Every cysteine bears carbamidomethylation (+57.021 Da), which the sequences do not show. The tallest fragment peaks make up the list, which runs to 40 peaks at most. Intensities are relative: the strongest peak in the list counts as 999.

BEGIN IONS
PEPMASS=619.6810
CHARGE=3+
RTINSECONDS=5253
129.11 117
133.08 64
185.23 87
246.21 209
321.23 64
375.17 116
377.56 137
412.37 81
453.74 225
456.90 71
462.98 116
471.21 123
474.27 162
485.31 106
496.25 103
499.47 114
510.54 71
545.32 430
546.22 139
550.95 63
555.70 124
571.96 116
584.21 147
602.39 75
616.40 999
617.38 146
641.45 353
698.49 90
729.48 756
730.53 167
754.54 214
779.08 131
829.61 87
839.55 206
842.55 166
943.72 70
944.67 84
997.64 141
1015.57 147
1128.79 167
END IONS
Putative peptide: KAAEAVALCTLLAAVEAR - near certain
PTMs: only the fixed ones; Formula: C80H141N23O25S; Theoretical neutral mass: 1856.0190 Da; Precursor mass error: +1.2 ppm; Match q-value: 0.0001; Residues the ladder does not order: K1-A2, A3-A5, V6-A7, A17-R18
Ion assignments: y6 616.40 | y7 729.48 | y5 545.32 | b7 641.45 | b8 754.54 | y2 246.21 | y7 isotope 730.53 | b11 1128.79 | y8 842.55 | y4 474.27 | b10 1015.57 | y6 isotope 617.38 | y5 isotope 546.22 | b5 471.21 | y3 375.17 | b10-H2O^2+ 499.47 | y16^2+ 829.61 | y9 943.72 | b7^2+ 321.23

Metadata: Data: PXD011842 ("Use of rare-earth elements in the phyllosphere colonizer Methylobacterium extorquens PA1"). Sample organism: Methylorubrum extorquens PA1. Recorded for this sample: strain: PA1; material: bacterial cells. Protease for the digest: trypsin. Run on Orbitrap Fusion, fragmented with HCD. Expect fragment mass errors of up to 0.5 m/z.